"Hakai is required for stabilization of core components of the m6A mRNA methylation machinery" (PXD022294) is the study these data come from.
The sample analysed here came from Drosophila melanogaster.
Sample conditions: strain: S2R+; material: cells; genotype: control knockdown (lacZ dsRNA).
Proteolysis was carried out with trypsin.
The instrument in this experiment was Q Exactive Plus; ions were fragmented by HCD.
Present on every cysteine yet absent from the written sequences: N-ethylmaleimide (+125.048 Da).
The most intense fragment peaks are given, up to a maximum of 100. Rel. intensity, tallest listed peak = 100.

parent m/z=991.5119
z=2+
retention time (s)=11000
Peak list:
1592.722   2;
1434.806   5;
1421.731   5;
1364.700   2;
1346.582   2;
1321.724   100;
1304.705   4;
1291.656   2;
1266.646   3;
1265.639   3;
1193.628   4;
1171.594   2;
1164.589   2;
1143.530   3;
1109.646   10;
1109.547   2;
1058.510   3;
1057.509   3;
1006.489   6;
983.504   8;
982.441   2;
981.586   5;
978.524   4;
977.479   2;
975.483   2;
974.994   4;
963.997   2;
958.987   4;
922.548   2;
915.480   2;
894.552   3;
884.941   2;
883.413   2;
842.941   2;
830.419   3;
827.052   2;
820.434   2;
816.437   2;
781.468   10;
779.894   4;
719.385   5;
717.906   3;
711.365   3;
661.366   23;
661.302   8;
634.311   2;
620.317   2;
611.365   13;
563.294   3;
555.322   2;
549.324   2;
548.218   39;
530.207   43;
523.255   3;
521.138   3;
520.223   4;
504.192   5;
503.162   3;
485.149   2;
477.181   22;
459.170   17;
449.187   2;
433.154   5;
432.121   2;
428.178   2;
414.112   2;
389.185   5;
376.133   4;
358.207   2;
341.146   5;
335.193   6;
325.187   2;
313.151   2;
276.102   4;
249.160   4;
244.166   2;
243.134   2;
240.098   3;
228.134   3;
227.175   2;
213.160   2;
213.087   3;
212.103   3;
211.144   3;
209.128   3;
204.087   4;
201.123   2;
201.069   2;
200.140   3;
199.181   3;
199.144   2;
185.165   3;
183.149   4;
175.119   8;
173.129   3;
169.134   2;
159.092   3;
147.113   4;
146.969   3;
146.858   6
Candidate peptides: {"CFTAIPDQSIGLPRPNK": "99%"}
Molecular formula: C88H140N24O26S; Mass error: +0.1 ppm; Matched intensity: 62%; Bond coverage: 11 of 16; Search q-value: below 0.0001; Protein match: Vacuolar protein sorting-associated protein 8 homolog (Vps8, Q9VRX2); Residues: 1189-1205; Measured neutral mass: 1981.009 Da
Fragment matches: 147.113 y(1), 173.129 internal-SI-CO, 183.149 internal-IP-CO, 201.069 a(1), 201.123 internal-SI, 211.144 internal-IP, 212.103 internal-PN, 213.087 internal-PD, 341.146 internal-PDQ, 358.207 y(3), 376.133 b(2), 428.178 internal-PDQS, 449.187 a(3), 459.170 b(3)-H2O, 477.181 b(3), 520.223 a(4), 530.207 b(4)-H2O, 548.218 b(4), 555.322 y(10)^2+, 611.365 y(5), 661.302 b(5), 661.366 y(12)^2+, 717.906 y(13)^2+, 781.468 y(7), 894.552 y(8), 981.586 y(9), 1109.646 y(10), 1304.705 y(12)-NH3, 1321.724 y(12), 1434.806 y(13)